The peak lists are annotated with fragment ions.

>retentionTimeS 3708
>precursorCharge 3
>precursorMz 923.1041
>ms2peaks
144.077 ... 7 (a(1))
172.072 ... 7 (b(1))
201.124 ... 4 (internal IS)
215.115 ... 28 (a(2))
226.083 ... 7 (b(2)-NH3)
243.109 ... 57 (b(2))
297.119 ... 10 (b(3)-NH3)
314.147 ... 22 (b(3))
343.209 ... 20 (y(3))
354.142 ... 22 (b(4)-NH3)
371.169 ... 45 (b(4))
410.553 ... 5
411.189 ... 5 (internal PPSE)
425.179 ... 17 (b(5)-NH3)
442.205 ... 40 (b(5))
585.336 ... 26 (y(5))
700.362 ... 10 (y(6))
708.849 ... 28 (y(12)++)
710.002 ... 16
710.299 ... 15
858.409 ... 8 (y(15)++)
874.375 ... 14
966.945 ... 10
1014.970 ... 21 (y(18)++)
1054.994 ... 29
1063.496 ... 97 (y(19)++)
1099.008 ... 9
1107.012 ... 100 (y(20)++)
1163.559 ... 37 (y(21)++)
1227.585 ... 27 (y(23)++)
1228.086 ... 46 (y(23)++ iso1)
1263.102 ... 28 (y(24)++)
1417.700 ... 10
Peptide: [Carbamidomethyl]-NAAGAISPPSEPSDAITC[Carbamidomethyl]RDDLEAPR [0.80]; or another sequence or form [0.20]

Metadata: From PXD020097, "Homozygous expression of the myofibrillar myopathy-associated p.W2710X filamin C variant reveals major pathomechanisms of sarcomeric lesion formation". Species sampled: Mus musculus. The peptides come from proteins digested with trypsin. Instrument for these spectra: Q Exactive.